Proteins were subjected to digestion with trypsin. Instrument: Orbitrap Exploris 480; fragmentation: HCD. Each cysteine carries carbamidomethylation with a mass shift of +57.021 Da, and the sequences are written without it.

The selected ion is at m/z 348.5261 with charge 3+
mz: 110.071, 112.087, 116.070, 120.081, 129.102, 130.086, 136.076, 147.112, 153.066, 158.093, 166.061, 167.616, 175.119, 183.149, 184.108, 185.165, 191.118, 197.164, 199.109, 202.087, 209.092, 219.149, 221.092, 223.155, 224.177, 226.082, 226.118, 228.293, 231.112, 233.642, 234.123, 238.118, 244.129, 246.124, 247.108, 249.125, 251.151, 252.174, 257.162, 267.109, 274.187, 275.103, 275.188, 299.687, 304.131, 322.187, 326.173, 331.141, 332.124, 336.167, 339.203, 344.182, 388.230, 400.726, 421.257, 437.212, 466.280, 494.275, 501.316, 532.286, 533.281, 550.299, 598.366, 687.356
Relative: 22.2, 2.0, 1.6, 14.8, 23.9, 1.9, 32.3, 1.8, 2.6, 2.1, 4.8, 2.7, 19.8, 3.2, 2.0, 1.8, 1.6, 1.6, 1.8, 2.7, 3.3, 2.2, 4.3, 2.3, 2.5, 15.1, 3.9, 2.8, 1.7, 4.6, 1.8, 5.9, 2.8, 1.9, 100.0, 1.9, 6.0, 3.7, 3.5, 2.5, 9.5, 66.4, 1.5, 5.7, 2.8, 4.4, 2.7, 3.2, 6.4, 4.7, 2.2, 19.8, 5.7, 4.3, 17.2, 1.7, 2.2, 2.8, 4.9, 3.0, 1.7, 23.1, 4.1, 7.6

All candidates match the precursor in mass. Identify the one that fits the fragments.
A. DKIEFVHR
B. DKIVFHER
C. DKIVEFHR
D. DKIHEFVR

D, which is DKIHEFVR. b and y ions that find a matching peak: 5 for A, 5 for B, 5 for C and 9 for D.

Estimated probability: 99%
Ion assignments:
* 110.07 = immonium H
* 112.09 = immonium R-NH3
* 120.08 = immonium F
* 158.09 = y1-NH3
* 175.12 = y1
* 226.12 = b2-H2O
* 244.13 = b2
* 257.16 = y2-NH3
* 274.19 = y2
* 339.20 = b3-H2O
* 344.18 = y5^2
* 400.73 = y6^2
* 421.26 = y3
* 466.28 = a4
* 494.28 = b4
* 532.29 = y4-H2O
* 550.30 = y4
* 687.36 = y5